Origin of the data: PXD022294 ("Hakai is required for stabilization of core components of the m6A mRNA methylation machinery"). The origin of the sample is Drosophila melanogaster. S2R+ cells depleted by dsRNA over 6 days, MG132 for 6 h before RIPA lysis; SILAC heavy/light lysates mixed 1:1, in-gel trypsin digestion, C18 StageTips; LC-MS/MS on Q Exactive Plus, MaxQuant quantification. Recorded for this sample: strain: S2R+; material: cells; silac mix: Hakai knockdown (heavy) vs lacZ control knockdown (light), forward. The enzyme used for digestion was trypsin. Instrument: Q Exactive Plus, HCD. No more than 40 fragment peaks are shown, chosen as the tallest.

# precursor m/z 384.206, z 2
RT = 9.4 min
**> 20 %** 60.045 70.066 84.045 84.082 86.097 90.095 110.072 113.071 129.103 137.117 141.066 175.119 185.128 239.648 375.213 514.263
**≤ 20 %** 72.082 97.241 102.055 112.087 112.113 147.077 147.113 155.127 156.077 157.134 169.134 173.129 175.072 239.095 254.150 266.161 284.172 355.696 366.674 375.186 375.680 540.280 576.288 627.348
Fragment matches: 147.113 = y1 | 284.172 = y2 | 514.263 = y4 | 627.348 = y5 | 84.045 = b1 | 141.066 = b2 | 254.150 = b3 | 129.103 = y1-H2O | 266.161 = y2-H2O | 113.071 = a2 | 84.082 = immonium K-NH3 | 86.097 = immonium L/I | 102.055 = immonium E | 110.072 = immonium H
Peptide: (+26.02)-GGLTEHK
Posterior probability: 70%
Other possibilities: anything else, probability 30%